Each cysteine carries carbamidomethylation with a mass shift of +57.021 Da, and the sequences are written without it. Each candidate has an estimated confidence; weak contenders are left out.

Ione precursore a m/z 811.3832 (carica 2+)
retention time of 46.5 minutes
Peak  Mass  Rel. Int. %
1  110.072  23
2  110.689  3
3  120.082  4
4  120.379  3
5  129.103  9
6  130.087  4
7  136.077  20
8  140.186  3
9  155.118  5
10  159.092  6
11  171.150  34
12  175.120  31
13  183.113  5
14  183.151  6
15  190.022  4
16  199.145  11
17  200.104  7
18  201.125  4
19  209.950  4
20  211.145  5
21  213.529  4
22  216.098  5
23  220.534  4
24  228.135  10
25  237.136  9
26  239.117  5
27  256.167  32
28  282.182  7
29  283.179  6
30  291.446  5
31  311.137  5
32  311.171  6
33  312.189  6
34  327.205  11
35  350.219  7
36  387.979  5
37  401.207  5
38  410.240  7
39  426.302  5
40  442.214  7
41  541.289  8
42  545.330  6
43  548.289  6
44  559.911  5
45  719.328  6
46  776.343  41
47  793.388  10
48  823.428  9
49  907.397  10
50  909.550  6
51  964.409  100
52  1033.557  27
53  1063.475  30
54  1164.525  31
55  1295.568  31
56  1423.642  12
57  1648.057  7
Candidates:
1. VVGAMTVGMGYSMYR (high)
Modifications: none | Monoisotopic mass: 1620.7462 Da | Explained intensity: 62% | From protein: HIG1 domain family member 1A, mitochondrial (HIGD1A, Q9Y241) | Position in protein: 71-85 | Taxon: Homo sapiens | Residues the ladder does not order: Y11-Y14
Fragment assignments: 136.077 -> imm Y, 171.150 -> a2, 175.120 -> y1, 183.113 -> int(TV-18), 199.145 -> b2, 201.125 -> int(TV), 228.135 -> int(VGA), 256.167 -> b3, 327.205 -> b4, 541.289 -> b6-18, 719.328 -> y5, 776.343 -> y6, 907.397 -> y7, 964.409 -> y8, 1063.475 -> y9, 1164.525 -> y10, 1295.568 -> y11, 1423.642 -> y13

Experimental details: The origin of the sample is Homo sapiens. The peptide ions were fragmented by HCD.